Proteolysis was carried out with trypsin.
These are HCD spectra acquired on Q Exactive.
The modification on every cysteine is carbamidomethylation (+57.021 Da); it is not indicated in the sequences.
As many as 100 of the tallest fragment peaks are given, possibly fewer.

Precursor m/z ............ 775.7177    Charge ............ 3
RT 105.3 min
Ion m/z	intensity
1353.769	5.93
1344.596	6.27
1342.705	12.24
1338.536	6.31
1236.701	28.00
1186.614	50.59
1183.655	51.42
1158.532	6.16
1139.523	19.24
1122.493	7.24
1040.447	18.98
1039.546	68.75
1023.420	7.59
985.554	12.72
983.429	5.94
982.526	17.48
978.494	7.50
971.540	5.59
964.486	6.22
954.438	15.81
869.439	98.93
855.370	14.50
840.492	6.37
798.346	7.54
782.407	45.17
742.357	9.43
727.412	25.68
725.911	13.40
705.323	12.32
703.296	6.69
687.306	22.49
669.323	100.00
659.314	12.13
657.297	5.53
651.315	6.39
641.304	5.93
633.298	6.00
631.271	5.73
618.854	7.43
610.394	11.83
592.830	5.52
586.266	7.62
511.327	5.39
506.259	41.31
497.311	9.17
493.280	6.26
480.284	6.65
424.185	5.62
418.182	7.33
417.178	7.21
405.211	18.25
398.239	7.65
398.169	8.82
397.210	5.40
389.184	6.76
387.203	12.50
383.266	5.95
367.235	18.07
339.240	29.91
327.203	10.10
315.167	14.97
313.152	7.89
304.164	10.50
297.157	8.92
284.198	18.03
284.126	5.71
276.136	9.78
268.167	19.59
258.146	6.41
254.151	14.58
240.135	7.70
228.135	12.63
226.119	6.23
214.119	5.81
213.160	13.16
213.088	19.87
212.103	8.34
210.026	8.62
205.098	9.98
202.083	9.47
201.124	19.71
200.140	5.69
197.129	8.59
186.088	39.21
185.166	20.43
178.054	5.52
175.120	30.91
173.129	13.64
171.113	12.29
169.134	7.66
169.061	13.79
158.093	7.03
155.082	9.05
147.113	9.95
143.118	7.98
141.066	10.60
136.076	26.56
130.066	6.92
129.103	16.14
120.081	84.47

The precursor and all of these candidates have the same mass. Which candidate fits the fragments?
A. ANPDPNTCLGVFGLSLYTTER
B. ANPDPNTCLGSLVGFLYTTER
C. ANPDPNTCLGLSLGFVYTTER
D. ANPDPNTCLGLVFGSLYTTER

The answer is ANPDPNTCLGVFGLSLYTTER, option A. Count of matched b and y ions: 17 for A, 12 for B, 11 for C and 13 for D.

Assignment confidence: 0.90
Ions assigned: 120.08 immonium F, 136.08 immonium Y, 143.12 int(LG-CO), 158.09 a2+, 169.06 b2-NH3+, 171.11 int(LG), 173.13 int(LS-CO), 175.12 y1+, 186.09 b2+, 201.12 int(LS), 205.10 int(FG), 212.10 int(NP), 213.09 int(PD), 240.14 int(GLS-H2O), 258.15 int(GLS), 304.16 y2+, 313.15 int(PNT), 387.20 y3-H2O+, 398.17 b4+, 405.21 y3+, 424.19 int(NPDP), 506.26 y4+, 586.27 int(PNTCL), 651.32 y5-H2O+, 669.32 y5+, 782.41 y6+, 869.44 y7+, 964.49 y17++, 982.53 y8+, 983.43 b9+, 1023.42 b10-NH3+, 1039.55 y9+, 1040.45 b10+, 1122.49 b11-NH3+, 1139.52 b11+, 1186.61 y10+, 1342.71 y12+